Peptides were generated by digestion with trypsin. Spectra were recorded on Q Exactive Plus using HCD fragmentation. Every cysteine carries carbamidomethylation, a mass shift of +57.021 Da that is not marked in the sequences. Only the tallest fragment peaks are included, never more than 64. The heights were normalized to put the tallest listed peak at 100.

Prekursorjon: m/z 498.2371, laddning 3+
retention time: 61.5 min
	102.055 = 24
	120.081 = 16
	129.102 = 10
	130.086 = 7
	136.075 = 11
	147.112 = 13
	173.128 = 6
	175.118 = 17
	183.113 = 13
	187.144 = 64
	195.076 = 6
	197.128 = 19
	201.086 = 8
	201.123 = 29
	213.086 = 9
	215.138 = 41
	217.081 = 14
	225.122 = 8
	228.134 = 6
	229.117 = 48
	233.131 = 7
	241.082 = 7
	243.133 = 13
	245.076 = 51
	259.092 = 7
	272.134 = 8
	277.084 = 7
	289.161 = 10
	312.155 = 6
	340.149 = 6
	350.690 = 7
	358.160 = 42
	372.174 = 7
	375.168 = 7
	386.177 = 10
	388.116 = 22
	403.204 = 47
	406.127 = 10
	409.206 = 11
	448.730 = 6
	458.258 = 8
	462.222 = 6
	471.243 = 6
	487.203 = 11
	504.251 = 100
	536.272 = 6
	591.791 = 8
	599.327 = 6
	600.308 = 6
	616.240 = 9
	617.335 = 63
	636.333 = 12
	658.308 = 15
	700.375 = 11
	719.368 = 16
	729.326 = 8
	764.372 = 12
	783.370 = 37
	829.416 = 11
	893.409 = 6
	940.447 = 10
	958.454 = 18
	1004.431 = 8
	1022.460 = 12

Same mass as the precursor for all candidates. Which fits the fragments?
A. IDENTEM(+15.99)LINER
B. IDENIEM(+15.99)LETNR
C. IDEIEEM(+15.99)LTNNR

C, namely IDEIEEM(+15.99)LTNNR. Matching b and y ions: 3 for A, 4 for B and 12 for C.

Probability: 99%
Peaks accounted for:
102.055  imm(E)
175.118  y1
187.144  int. LT-CO
197.128  int. LT-H2O
201.123  a2
215.138  int. LT
217.081  int. DE-CO
225.122  int. EI-H2O
229.117  b2
241.082  int. EE-H2O
243.133  int. EI
245.076  int. DE
259.092  int. EE
272.134  y2-NH3
277.084  int. EM(+15.99)
289.161  y2
340.149  b3-H2O
358.160  b3
372.174  int. EIE
386.177  y3-NH3
388.116  int. EEM(+15.99)-H2O
403.204  y3
406.127  int. EEM(+15.99)
471.243  b4
487.203  int. DEIE
504.251  y4
599.327  y5-H2O
600.308  y5-NH3
617.335  y5
700.375  y6-CH4SO
729.326  b6
764.372  y6
829.416  y7-CH4SO
893.409  y7
958.454  y8-CH4SO
1022.460  y8